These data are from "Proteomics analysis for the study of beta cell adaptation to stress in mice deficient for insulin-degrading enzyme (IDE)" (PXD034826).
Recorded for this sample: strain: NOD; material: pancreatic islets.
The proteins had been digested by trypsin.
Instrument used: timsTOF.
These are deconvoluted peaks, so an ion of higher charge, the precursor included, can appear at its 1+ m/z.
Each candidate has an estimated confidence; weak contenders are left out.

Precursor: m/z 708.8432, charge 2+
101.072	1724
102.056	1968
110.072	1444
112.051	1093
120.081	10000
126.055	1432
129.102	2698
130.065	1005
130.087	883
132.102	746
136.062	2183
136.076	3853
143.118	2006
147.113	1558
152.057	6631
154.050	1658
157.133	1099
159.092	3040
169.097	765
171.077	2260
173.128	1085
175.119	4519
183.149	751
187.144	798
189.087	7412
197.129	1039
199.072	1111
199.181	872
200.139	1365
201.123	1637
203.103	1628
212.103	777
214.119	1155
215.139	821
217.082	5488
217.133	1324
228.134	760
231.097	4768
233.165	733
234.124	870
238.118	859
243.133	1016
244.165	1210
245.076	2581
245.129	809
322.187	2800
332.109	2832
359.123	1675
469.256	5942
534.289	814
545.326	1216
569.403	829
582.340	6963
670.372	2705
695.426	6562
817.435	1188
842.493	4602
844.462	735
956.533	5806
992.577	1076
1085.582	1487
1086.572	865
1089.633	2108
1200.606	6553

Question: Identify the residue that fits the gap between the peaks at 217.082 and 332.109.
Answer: The gap equals 115.027 and corresponds to aspartate (D), which has a residue mass of 115.027.

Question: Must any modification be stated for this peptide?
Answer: Nope.

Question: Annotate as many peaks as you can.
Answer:
immonium E 102.056
immonium F 120.081
y1 175.119
a2 189.087
b2-H2O 199.072
b2 217.082
int ED 245.076
y2 322.187
b3 332.109
int DEN 359.123
y3 469.256
y8-H2O(2+) 534.289
y4 582.340
y5 695.426
y6 842.493
y7 956.533
y8 1085.582
y9 1200.606

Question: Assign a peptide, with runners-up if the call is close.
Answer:
* SEDENFLLFFR (prob. 0.99)

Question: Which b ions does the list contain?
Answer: b2 and b3.